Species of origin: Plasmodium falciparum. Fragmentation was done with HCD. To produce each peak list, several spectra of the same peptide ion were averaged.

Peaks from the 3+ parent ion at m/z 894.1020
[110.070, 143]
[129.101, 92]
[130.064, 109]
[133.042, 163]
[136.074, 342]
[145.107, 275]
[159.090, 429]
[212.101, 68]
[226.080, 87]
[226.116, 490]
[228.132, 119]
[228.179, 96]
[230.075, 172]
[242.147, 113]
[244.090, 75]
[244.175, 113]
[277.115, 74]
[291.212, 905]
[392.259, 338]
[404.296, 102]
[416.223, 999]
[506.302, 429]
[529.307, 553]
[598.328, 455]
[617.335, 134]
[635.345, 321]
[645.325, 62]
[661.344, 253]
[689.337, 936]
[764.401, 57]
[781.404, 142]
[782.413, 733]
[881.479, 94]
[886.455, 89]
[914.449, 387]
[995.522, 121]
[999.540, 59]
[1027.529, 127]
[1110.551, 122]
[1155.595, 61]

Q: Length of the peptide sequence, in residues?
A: Residues: 20.

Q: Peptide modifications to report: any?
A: Yes, it is modified: an iTRAQ 4-plex tag on the N-terminus, carbamidomethylation on C5 and an iTRAQ 4-plex tag on K20.

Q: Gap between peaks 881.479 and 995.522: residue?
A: Delta = 114.043; match: asparagine (N) (residue mass 114.043).

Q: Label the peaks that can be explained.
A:
291.212  y(1) +K[iTRAQ4plex]
392.259  y(2) +T
506.302  y(3) +N
635.345  y(4) +E
782.413  y(5) +F
881.479  y(6) +V
995.522  y(7) +N
1110.551  y(8) +D
244.175  b(1) +[iTRAQ4plex]-V
416.223  b(3) +GD
529.307  b(4) +I
689.337  b(5) +C[Carbamidomethyl]
914.449  b(7) +PQ
1027.529  b(8) +L
1155.595  b(9) +Q
617.335  y(4)-H2O
764.401  y(5)-H2O
661.344  a(5)
886.455  a(7)
999.540  a(8)
226.080  internal EN-H2O
226.116  internal PQ
230.075  internal ND
242.147  internal QL
244.090  internal EN
277.115  internal FE
133.042  imm(C(cam))
159.090  imm(W)
145.107  intact tag

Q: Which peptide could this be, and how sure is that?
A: [iTRAQ4plex]-VGDIC[Carbamidomethyl]PQLQNDWDNVFENTK[iTRAQ4plex] (confidence 0.99)

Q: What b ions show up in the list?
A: b1, b3, b4, b5, b7, b8 and b9.

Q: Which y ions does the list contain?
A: y1, y2, y3, y4, y5, y6, y7 and y8.

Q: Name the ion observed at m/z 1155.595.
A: The ion at m/z 1155.595 is b(9), corresponding to the first 9 residues (VGDICPQLQ), charge 1+.